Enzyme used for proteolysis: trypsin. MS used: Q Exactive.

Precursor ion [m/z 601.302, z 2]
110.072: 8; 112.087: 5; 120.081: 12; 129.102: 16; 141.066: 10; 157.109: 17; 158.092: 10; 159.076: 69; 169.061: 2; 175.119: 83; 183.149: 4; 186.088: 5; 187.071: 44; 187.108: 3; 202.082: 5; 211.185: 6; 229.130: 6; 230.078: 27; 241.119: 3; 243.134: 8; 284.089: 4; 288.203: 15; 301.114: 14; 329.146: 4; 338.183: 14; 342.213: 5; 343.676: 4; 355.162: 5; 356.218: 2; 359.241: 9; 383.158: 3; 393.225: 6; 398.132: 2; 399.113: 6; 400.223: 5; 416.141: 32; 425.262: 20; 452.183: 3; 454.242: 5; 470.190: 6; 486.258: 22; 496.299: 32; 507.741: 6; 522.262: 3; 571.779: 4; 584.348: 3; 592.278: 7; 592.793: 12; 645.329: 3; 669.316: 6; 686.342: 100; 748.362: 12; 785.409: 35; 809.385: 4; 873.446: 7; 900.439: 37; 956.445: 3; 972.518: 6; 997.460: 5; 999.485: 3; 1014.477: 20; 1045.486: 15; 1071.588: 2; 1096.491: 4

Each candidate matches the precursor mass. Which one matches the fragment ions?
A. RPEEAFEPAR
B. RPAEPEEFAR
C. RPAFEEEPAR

B
Matching the b and y ions to the spectrum gives 3 for A, 8 for B and 3 for C.

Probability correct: 99%
Peak labels: {"immonium R-NH3": 112.09, "immonium F": 120.08, "y1-H2O": 157.11, "y1-NH3": 158.09, "y1": 175.12, "y2-NH3": 229.13, "y3": 393.23, "b4": 454.24, "y4": 522.26, "precursor-NH3²⁺": 592.79, "y6": 748.36, "b7": 809.39, "b8": 956.45, "y9": 1045.49}